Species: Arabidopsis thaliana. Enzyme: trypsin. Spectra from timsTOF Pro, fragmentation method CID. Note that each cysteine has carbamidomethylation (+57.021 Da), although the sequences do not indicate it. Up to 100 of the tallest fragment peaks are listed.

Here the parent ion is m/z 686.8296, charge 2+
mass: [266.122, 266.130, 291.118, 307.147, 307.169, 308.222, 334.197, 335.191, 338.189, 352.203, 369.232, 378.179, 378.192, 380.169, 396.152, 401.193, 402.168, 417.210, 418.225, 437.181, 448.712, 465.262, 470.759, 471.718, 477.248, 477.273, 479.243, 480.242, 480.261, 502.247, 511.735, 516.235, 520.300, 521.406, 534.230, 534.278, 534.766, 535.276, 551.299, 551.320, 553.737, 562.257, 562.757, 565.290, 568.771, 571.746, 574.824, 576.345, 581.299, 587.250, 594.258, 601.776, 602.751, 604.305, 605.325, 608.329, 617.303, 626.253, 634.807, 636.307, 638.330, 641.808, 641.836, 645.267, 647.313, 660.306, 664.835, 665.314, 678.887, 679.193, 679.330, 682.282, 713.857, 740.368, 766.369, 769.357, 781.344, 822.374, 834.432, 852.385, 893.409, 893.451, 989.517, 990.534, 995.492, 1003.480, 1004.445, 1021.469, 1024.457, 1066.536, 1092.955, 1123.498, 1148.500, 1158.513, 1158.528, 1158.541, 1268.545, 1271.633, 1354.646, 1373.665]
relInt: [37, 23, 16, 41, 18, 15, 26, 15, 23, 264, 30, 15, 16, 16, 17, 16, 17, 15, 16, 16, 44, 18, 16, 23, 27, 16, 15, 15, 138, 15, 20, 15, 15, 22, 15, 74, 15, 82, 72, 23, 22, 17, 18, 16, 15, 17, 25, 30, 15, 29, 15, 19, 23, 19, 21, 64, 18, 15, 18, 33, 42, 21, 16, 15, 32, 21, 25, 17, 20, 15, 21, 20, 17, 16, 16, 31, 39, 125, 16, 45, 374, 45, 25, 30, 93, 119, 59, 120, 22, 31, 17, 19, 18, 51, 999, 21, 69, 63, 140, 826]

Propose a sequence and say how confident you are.
TLHQAGCAGVACK 99%

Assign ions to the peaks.
y2 307.147
b3-H2O 334.197
b3 352.203
y3 378.179
b9^2 448.712
y4 477.248
b4 480.261
y5 534.278
b5 551.299
y6 605.325
b6 608.329
y12^2 636.307
y8 822.374
y9 893.409
b10 995.492
y10-NH3 1004.445
y10 1021.469
b11 1066.536
y11 1158.513
y12 1271.633

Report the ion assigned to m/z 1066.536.
m/z 1066.536 is labelled b11, which refers to the first 11 residues (TLHQAGCAGVA), charge 1+.

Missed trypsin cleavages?
None present.